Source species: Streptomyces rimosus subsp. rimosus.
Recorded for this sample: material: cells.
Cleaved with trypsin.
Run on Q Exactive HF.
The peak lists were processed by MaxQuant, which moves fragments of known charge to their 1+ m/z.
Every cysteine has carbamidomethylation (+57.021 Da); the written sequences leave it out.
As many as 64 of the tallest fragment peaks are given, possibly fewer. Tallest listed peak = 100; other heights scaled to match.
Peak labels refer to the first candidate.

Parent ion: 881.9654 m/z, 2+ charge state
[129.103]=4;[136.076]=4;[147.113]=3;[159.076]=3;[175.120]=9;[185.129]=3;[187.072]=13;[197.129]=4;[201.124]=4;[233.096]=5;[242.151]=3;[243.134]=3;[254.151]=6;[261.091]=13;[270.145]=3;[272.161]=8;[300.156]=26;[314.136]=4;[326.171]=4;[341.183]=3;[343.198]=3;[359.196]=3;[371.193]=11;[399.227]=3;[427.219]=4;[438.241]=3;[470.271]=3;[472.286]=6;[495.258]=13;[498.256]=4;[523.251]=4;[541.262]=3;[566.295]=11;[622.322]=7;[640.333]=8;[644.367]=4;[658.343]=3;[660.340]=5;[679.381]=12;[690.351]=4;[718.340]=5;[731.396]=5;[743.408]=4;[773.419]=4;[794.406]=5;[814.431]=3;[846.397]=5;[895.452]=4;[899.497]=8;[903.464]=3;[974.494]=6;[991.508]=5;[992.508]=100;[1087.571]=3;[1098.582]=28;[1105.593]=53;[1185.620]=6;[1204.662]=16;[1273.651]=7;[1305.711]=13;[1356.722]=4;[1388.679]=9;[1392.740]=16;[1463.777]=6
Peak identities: 129.103 (y1-H2O) | 136.076 (imm Y) | 147.113 (y1) | 159.076 (a2) | 185.129 (internal IA) | 187.072 (b2) | 201.124 (internal TV) | 242.151 (internal LAG) | 243.134 (internal EI) | 272.161 (a3) | 300.156 (b3) | 314.136 (internal PTD) | 343.198 (a4) | 359.196 (internal ASTV) | 371.193 (b4) | 427.219 (internal LPTD) | 438.241 (y3) | 495.258 (y4) | 498.256 (internal PTDLA) | 541.262 (b6-H2O) | 566.295 (y5) | 640.333 (b7-H2O) | 658.343 (b7) | 679.381 (y6) | 794.406 (y7) | 895.452 (y8) | 974.494 (y9-H2O) | 992.508 (y9) | 1105.593 (y10) | 1204.662 (y11) | 1305.711 (y12) | 1392.740 (y13) | 1463.777 (y14)
Candidates, best first:
1. GEIASTVLPTDLAGYQK | almost certain
Elemental formula: C78H127N19O27
Calculated mass: 1761.9149 Da
Error: +0.8 ppm
Intensity explained: 67%
Cleavages seen: 14 of 16
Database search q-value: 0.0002
From protein: D,D-dipeptide-binding periplasmic protein DdpA (ddpA1, A0ABY3YYQ5)
Residues: 365-381
Species: Streptomyces rimosus
Neutral mass: 1761.916 Da
Order taken from the database: G1-E2, Y15-Q16